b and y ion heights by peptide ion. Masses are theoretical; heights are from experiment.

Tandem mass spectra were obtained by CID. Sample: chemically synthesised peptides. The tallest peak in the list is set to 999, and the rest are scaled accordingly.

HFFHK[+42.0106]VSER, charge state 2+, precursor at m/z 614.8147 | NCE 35
BEGIN PEAKS
1) 944.495 [999] <y7>
2) 546.285 [500] <y8^2+>
3) 797.426 [460] <y6>
4) 285.135 [420] <b2>
5) 660.367 [170] <y5>
6) 1091.563 [150] <y8>
7) 490.262 [130] <y4>
8) 399.217 [110] <y6^2+>
9) 432.203 [100] <b3>
10) 391.194 [90] <y3>
11) 569.262 [80] <b4>
12) 838.436 [80] <b6>
13) 739.367 [70] <b5>
14) 1054.510 [70] <b8>
15) 472.751 [50] <y7^2+>
16) 175.119 [30] <y1>
17) 527.759 [30] <b8^2+>
18) 304.162 [20] <y2>
19) 370.187 [10] <b5^2+>
END PEAKS

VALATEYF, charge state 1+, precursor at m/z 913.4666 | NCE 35
BEGIN PEAKS
1) 748.388 [999] <b7>
2) 585.324 [427] <b6>
3) 743.361 [198] <y6>
4) 559.240 [83] <y4>
5) 630.277 [62] <y5>
6) 456.282 [52] <b5>
7) 329.150 [31] <y2>
8) 355.234 [31] <b4>
9) 284.197 [21] <b3>
10) 458.192 [21] <y3>
11) 814.398 [10] <y7>
END PEAKS

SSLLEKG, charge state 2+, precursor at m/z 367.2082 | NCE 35
BEGIN PEAKS
1) 559.345 [999] <y5>
2) 446.261 [779] <y4>
3) 175.071 [370] <b2>
4) 333.177 [310] <y3>
5) 280.176 [250] <y5^2+>
6) 329.692 [220] <b6^2+>
7) 288.155 [170] <b3>
8) 401.239 [160] <b4>
9) 530.282 [80] <b5>
10) 204.134 [60] <y2>
11) 646.377 [40] <y6>
12) 323.692 [30] <y6^2+>
13) 658.377 [30] <b6>
END PEAKS

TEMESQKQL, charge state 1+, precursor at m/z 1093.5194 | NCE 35
BEGIN PEAKS
1) 962.425 [999] <b8>
2) 706.271 [490] <b6>
3) 834.366 [170] <b7>
4) 578.213 [120] <b5>
5) 388.255 [110] <y3>
6) 516.314 [90] <y4>
END PEAKS

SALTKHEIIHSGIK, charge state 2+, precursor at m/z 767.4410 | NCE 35
BEGIN PEAKS
1) 1033.579 [999] <y9>
2) 694.388 [569] <b13^2+>
3) 541.309 [290] <y5>
4) 896.520 [280] <y8>
5) 654.393 [210] <y6>
6) 638.362 [190] <b6>
7) 993.573 [190] <b9>
8) 688.406 [180] <y12^2+>
9) 1130.632 [170] <b10>
10) 404.250 [140] <y4>
11) 880.489 [140] <b8>
12) 373.208 [130] <b4>
13) 581.341 [110] <y10^2+>
14) 1161.674 [100] <y10>
15) 631.864 [90] <y11^2+>
16) 723.925 [90] <y13^2+>
17) 517.293 [80] <y9^2+>
18) 565.819 [50] <b10^2+>
19) 1217.664 [50] <b11>
20) 1262.722 [50] <y11>
21) 609.336 [40] <b11^2+>
22) 272.160 [30] <b3>
23) 317.218 [30] <y3>
24) 501.303 [30] <b5>
25) 384.206 [20] <b7^2+>
26) 1274.685 [20] <b12>
27) 1387.769 [20] <b13>
28) 448.764 [10] <y8^2+>
END PEAKS